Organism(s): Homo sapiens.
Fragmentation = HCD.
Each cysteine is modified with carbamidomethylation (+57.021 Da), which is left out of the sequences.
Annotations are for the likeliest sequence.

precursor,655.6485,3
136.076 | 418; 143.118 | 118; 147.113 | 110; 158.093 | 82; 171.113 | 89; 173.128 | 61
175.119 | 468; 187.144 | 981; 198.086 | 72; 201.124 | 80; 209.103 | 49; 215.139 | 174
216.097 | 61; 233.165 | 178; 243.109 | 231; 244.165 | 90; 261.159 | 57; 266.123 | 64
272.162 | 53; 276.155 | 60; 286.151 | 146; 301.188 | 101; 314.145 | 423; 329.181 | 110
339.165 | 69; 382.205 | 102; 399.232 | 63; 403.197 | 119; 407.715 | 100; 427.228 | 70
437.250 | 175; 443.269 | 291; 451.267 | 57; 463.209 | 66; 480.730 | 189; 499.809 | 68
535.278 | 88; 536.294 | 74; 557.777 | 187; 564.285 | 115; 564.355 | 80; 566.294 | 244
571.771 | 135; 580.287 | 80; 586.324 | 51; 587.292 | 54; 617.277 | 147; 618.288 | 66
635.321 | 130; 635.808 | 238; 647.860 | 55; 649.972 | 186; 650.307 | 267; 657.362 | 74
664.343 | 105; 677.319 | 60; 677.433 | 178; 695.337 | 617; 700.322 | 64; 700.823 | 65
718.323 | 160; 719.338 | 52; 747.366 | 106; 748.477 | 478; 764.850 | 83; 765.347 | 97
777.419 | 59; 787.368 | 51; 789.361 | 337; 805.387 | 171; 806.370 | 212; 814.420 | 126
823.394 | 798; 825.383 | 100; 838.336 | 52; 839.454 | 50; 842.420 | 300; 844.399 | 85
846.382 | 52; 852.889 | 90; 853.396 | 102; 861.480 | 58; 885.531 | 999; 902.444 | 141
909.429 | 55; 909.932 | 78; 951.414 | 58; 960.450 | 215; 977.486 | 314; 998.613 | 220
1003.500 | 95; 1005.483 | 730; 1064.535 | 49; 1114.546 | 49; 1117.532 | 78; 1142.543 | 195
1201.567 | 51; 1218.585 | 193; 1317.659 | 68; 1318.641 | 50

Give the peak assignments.
175.119 is y1 +R; 437.250 is y3 +YV; 566.294 is y4 +E; 695.337 is y5 +E; 823.394 is y6 +Q; 960.450 is y7 +H; 480.730 is y7(2+); 852.889 is y12(2+); 909.429 is y13(2+) +L; 261.159 is b2 +FL; 842.420 is b6; 1005.483 is b7 +Y; 1142.543 is b8 +H; 571.771 is b8(2+); 635.808 is b9(2+) +Q; 700.322 is b10(2+) +E; 764.850 is b11(2+) +E; 846.382 is b12(2+) +Y; 158.093 is y1-17; 677.319 is y5-18; 339.165 is y5-18(2+); 805.387 is y6-18; 806.370 is y6-17; 403.197 is y6-18(2+); 825.383 is b6-17; 233.165 is a2; 814.420 is a6; 977.486 is a7; 1114.546 is a8; 649.972 is prec-17(3+); 136.076 is Y immonium; 650.307 is prec-17(3+)+i; 700.823 is b10(2+)+i; 765.347 is b11(2+)+i; 853.396 is y12(2+)+i; 909.932 is y13(2+)+i

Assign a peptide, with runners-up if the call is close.
FLDRYFYHQEEYVR
Posterior probability: 99%